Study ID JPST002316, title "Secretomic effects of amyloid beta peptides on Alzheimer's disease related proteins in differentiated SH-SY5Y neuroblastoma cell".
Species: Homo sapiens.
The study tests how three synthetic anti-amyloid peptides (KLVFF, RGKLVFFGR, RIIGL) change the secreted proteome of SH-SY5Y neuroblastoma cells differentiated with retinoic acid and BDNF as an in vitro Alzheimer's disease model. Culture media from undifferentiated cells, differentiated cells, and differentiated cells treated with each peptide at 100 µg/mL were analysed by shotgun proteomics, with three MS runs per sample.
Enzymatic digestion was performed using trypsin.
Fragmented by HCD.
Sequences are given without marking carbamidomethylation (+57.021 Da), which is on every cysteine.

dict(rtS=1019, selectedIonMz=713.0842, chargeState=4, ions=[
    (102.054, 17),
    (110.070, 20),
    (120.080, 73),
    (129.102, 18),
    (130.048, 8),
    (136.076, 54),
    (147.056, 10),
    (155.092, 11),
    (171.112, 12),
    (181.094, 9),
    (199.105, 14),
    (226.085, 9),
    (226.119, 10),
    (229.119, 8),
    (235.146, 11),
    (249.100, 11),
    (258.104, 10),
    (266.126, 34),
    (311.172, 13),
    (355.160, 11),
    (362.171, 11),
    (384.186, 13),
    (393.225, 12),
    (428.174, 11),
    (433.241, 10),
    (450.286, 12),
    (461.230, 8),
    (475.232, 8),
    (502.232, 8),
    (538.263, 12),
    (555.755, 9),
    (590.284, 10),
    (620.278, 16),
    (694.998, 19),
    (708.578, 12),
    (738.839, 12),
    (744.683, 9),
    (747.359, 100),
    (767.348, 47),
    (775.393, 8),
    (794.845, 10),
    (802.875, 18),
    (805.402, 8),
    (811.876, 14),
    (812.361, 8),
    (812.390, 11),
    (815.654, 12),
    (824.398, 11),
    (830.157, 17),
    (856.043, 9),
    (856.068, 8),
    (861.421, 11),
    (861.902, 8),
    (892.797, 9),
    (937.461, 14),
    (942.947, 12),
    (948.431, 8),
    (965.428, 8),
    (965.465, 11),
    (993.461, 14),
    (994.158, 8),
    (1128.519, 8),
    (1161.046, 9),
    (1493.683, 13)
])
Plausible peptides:
1. HQPQEFPTYVEPTNDEICE[Methyl]AFRK, 25%
2. HQPQEFPTYVEPTNDEICEAFR[Methyl]K, 5%
The doubt is over which residue is modified.
Annotation (top candidate):
102.054  imm E
110.070  imm H
120.080  imm F
129.102  y_1-H2O
136.076  imm Y
226.119  internal QP
229.119  internal VE
249.100  b_2-NH3
266.126  b_2
355.160  internal PQE
362.171  internal PTY
450.286  y_3
502.232  internal PQEF
555.755  b_9-H2O^2
590.284  internal PTYVE
620.278  b_5
694.998  y_17^3
708.578  parent-H2O^4
738.839  y_12-NH3^2
747.359  y_12^2
767.348  b_6
802.875  y_13-H2O^2
811.876  y_13^2
824.398  y_6
861.421  y_14^2
937.461  a_8
942.947  y_15^2
948.431  b_8-NH3
965.465  b_8
993.461  y_16^2
1128.519  b_9
1493.683  y_12